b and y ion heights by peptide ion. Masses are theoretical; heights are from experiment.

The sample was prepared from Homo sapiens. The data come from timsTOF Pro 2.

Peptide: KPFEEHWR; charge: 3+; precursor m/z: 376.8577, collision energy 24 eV
249.632 729 y3^2; 361.198 999 y2; 452.209 349 y6^2; 498.257 349 y3; 627.300 919 y4; 756.342 159 y5
903.411 380 y6

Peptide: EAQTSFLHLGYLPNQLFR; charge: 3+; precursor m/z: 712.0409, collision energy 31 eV
322.187 375 y2; 329.146 211 b3; 387.716 451 y6^2; 430.193 538 b4; 435.271 211 y3; 444.259 999 y7^2
517.225 403 b5; 525.790 250 y8^2; 563.330 269 y4; 610.843 711 y10^2; 624.306 490 b11^2; 677.373 192 y5
680.848 125 b12^2; 735.914 221 y12^2; 774.426 922 y6; 809.449 96 y13^2; 852.965 538 y14^2; 887.510 384 y7
903.489 461 y15^2; 967.518 211 y16^2; 1027.521 96 b9; 1050.573 115 y8; 1107.595 240 y9; 1220.679 250 y10
1247.605 96 b11; 1357.738 202 y11

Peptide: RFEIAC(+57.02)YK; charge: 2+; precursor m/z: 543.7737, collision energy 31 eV
310.176 203 y2; 433.219 999 b3; 470.207 169 y3; 541.244 372 y4; 546.303 440 b4; 617.341 982 b5
654.328 948 y5; 777.371 390 b6; 783.371 406 y6; 940.435 203 b7

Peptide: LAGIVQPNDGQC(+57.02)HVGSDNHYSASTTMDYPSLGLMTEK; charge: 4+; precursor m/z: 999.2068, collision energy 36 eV
355.234 446 b4; 454.302 117 b5; 488.263 659 y9^2; 582.361 149 b6; 678.349 244 y6; 975.518 584 y9
1000.456 999 b19^2; 1081.987 287 b20^2; 1123.509 393 y20^2; 1428.619 340 b27^2; 1510.151 234 b28^2; 1586.744 542 y14

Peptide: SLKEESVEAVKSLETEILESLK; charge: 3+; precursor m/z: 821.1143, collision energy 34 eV
329.218 277 b3; 387.206 335 b7^2; 458.261 204 b4; 487.245 255 b9^2; 587.304 175 b5; 589.356 95 y5
600.827 357 b11^2; 644.343 168 b12^2; 674.336 153 b6; 700.885 460 b13^2; 702.440 73 y6; 765.406 357 b14^2
773.404 73 b7; 780.448 292 y14^2; 831.482 270 y7; 880.452 292 b16^2; 894.504 175 y16^2; 902.447 168 b8
932.530 467 y8; 973.484 168 b9; 993.536 73 b18^2; 1002.541 255 y18^2; 1058.057 175 b19^2; 1061.573 321 y9
1067.062 999 y19^2; 1072.552 233 b10; 1131.110 175 y20^2; 1158.115 306 b21^2; 1174.656 175 y10; 1200.647 306 b11
1261.689 525 y11; 1488.852 255 y13

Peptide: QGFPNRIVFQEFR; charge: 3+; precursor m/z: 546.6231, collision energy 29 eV
322.187 999 y2; 451.230 634 y3; 547.809 159 y8^2; 579.289 190 y4; 653.357 428 y10^2; 726.357 428 y5
726.891 412 y11^2; 755.402 666 y12^2; 813.437 190 b7; 825.425 396 y6; 938.509 174 y7

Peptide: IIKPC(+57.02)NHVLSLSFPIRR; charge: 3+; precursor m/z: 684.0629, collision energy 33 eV
355.270 203 b3; 388.232 449 y6^2; 488.290 491 y8^2; 541.357 229 y4; 544.832 508 y9^2; 719.917 93 y12^2
799.933 339 y13^2; 848.459 999 y14^2; 912.507 483 y15^2; 975.573 102 y8

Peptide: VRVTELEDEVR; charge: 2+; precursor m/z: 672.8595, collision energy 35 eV
274.187 268 y2; 403.230 901 y3; 518.257 317 y4; 585.336 804 b5; 698.420 609 b6; 760.384 512 y6
889.426 609 y7; 942.489 317 b8; 990.474 512 y8; 1071.532 585 b9; 1089.542 244 y9; 1170.600 999 b10

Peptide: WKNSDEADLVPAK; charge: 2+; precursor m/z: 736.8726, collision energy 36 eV
315.182 126 b2; 315.203 999 y3; 429.224 594 b3; 642.382 645 y6; 713.419 139 y7; 842.462 607 y8
957.489 126 y9; 1059.474 658 b9; 1158.543 683 b10; 1158.564 430 y11

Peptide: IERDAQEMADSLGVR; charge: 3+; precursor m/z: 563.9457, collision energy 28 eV
331.209 164 y3; 444.293 410 y4; 531.325 344 y5; 623.772 491 b11^2; 646.352 180 y6; 713.358 901 b6
842.400 999 b7; 848.429 180 y8

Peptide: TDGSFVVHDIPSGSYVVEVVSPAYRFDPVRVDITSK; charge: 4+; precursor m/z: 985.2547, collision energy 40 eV
361.135 428 b4; 448.277 514 y4; 507.801 699 y9^2; 584.785 442 b11^2; 607.272 500 b6; 656.812 571 b13^2
700.328 657 b14^2; 781.860 500 b15^2; 831.394 999 b16^2; 843.400 314 b8; 880.928 143 b17^2; 925.992 928 y16^2
975.526 614 y17^2; 994.984 500 b19^2; 1014.594 799 y9; 1025.060 385 y18^2; 1071.510 285 b10; 1089.581 899 y19^2
1129.621 143 y10; 1139.115 599 y20^2; 1188.650 171 y21^2; 1312.617 300 b13; 1434.250 157 y26^2; 1462.709 328 b27^2
1562.712 485 b15; 1661.781 642 b16

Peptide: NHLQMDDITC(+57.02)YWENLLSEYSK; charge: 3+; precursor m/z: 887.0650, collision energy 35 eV
397.208 619 y3; 493.252 739 b4; 526.251 460 y4; 534.743 999 b9^2; 613.283 480 y5; 696.290 739 b11^2
716.343 799 y11^2; 726.367 999 y6; 796.359 619 y12^2; 839.451 220 y7; 853.851 519 b13^2; 854.346 839 b7
953.494 220 y8; 967.430 220 b8; 1068.478 200 b9; 1082.536 460 y9; 1213.525 220 b19^2; 1257.041 200 b20^2
1268.616 220 y10; 1391.572 559 b11

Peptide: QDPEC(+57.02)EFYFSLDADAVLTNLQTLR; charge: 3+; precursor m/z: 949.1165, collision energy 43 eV
389.251 439 y3; 470.188 110 b4; 517.309 692 y4; 529.322 999 y9^2; 744.436 110 y6; 759.261 702 b6
845.484 604 y7; 906.330 472 b7; 958.568 406 y8; 1069.393 143 b8; 1128.674 110 y10; 1243.700 285 y11
1416.578 252 b11

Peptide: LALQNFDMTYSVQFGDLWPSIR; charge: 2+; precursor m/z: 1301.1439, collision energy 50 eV
426.271 886 b4; 472.288 999 y4; 687.382 829 b6; 1218.627 207 y10; 1404.727 189 y12